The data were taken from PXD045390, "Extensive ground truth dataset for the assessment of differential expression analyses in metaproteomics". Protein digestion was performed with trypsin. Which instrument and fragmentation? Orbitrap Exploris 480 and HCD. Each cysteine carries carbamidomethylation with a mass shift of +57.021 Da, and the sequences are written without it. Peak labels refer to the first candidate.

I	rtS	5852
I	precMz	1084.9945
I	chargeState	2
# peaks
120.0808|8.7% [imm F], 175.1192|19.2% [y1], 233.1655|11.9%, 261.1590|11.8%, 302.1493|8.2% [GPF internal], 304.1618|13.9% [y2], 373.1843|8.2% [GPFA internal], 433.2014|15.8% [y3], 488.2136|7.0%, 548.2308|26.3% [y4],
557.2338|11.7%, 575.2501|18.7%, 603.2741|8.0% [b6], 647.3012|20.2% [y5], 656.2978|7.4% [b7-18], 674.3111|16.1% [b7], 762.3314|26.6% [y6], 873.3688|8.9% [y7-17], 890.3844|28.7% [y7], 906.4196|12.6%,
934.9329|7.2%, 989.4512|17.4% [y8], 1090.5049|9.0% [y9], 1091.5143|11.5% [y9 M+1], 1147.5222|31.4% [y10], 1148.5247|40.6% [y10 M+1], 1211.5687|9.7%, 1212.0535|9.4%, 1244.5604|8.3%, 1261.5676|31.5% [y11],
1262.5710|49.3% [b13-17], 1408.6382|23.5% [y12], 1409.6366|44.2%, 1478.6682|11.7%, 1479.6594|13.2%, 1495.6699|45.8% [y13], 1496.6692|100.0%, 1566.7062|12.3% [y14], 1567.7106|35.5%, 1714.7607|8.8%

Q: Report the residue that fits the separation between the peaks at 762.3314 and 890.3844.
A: The distance between the peaks is 128.0530, which fits the residue mass of glutamine (Q), 128.0586.

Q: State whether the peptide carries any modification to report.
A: The answer is no.

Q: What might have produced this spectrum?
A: VSDGPFASFNGTVQDVDEER [99%]

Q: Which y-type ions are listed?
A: y1, y2, y3, y4, y5, y6, y7, y8, y9, y10, y11, y12, y13 and y14.

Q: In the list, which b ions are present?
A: b6 and b7.

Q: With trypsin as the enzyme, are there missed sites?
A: It has none.

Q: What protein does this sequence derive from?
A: Transcription termination/antitermination protein NusG (nusG, Q1MIF5, Rhizobium johnstonii), residues 131 to 150 (other genes whose proteins hold it: 1).